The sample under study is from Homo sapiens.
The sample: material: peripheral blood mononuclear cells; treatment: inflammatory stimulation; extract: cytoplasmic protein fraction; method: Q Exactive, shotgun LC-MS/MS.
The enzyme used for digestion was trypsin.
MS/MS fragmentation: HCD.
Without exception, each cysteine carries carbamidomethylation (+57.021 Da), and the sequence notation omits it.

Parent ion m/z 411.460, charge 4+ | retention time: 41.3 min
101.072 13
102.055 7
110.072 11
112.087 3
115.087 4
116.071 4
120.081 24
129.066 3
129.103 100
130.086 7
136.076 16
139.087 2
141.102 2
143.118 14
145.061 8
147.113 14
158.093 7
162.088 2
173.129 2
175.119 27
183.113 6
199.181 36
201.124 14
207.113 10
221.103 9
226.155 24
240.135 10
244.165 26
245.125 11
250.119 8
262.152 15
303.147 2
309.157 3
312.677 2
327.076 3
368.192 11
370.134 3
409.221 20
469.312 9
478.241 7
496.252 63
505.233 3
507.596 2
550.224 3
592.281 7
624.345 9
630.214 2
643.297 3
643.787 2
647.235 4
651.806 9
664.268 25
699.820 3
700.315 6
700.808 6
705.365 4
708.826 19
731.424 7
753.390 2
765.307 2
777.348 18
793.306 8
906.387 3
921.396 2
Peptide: IINYRDDEKSFSR (99%)
Modified residues: none
Chemical formula: C71H111N21O24
Monoisotopic mass: 1641.8111 Da
Protein: Ubiquitin carboxyl-terminal hydrolase 7 (USP7, Q93009)
Position in protein: 140-152
Species: Homo sapiens
Observed mass: 1641.811 Da
Order taken from the database: Y4-D7
Assigned peaks: 175.119 [y1], 262.152 [y2], 409.221 [y3], 496.252 [y4], 624.345 [y5], 312.677 [y5^2], 753.390 [y6], 651.806 [y10^2], 708.826 [y11^2], 158.093 [y1-NH3], 245.125 [y2-NH3], 478.241 [y4-H2O], 368.192 [y6-H2O^2], 643.297 [y10-NH3^2], 699.820 [y11-H2O^2], 700.315 [y11-NH3^2], 199.181 [a2], 550.224 [internal YRDD], 102.055 [imm E], 112.087 [imm R-NH3], 120.081 [imm F], 136.076 [imm Y]